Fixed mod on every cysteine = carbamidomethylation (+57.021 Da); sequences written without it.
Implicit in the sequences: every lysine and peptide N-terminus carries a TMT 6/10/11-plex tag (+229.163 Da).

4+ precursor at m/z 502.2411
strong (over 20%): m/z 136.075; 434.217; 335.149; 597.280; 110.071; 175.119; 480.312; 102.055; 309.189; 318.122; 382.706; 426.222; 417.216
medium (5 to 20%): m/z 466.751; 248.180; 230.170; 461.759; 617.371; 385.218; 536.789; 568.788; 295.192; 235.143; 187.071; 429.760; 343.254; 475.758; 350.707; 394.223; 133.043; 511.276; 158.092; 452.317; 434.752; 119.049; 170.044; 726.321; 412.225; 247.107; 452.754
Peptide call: LHHM(ox)SVADSGEYVCR [very strong, 99%]
Modifications: oxidation on M4 | Molecular formula: C81[13C]4H133N24[15N]O27S2 | Error: +0.2 ppm | Explained intensity: 81% | Protein: Basement membrane-specific heparan sulfate proteoglycan core protein (Hspg2, Q05793) | Protein's organism: Mus musculus | Stretches of unproven order: S9-G10
Explained peaks:
- 102.055: immonium E
- 110.071: immonium H
- 133.043: immonium C(cam)
- 136.075: immonium Y
- 158.092: y1-NH3
- 175.119: y1
- 187.071: internal AD
- 230.170: whole tag
- 309.189: b3 2+
- 318.122: y2-NH3
- 335.149: y2
- 343.254: b1
- 382.706: b4 2+
- 417.216: b5-H2O 2+
- 426.222: b5 2+
- 434.217: y3
- 452.317: a2
- 466.751: b6-H2O 2+
- 475.758: b6 2+
- 480.312: b2
- 511.276: b7 2+
- 568.788: b8 2+
- 597.280: y4
- 617.371: b3
- 726.321: y5

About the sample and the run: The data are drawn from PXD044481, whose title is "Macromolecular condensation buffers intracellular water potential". The sample is from Mus musculus. Recorded for this sample: material: primary lung fibroblasts; tmt channels: control, hypoosmotic, hyperosmotic, low temperature, high temperature (duplicates) mixed in one run. Protease for the digest: trypsin. The instrument was Q Exactive, and the fragmentation method was HCD.